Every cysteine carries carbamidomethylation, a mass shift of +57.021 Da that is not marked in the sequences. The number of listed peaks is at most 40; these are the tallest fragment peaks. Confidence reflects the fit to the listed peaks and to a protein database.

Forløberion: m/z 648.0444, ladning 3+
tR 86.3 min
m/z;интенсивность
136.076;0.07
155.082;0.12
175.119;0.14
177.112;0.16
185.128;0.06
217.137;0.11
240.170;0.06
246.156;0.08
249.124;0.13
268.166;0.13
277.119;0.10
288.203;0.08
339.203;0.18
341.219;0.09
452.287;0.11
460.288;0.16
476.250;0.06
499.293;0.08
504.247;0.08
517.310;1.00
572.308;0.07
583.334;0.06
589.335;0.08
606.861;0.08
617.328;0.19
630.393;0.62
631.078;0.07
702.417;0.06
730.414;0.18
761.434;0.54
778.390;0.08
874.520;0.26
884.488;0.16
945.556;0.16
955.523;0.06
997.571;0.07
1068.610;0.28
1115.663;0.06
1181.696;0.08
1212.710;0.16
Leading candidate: FEGGLILPGLALMLGTLAR
Certainty: confident
PTMs: none; Elemental formula: C90H152N22O23S; Monoisotopic mass: 1941.1121 Da; Precursor error: -0.4 ppm; Matched intensity: 86%; From protein: Type III pantothenate kinase (coaX, Q0KFD3); Residues: 163-181; Neutral mass: 1941.111 Da; Stretches of unproven order: F1-E2, G3-L5, T16-L17
Ions assigned: 175.12 = y(1), 246.16 = y(2), 460.29 = y(4), 517.31 = y(5), 630.39 = y(6), 761.43 = y(7), 874.52 = y(8), 945.56 = y(9), 1115.66 = y(11), 1212.71 = y(12), 606.86 = y(12)^2, 277.12 = b(2), 504.25 = b(5), 617.33 = b(6), 730.41 = b(7), 884.49 = b(9), 997.57 = b(10), 1068.61 = b(11), 1181.70 = b(12), 249.12 = a(2), 476.25 = a(5), 589.34 = a(6), 702.42 = a(7), 155.08 = internal PG, 185.13 = internal LA, 268.17 = internal LPG, 339.20 = internal PGLA, 341.22 = internal GGLI, 452.29 = internal PGLAL

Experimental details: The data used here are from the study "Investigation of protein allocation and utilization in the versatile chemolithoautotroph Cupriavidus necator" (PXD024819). Sampled organism(s): Cupriavidus necator H16. Sample conditions: strain: H16 (DSM 428); genome: GCA_000009285.2; material: whole cells; setting: chemostat steady state; medium: minimal medium, ammonium limitation (fructose carbon source); dilution rate: 0.25 per hour. Digestion: trypsin. Fragmentation by HCD; spectra measured on Q Exactive HF.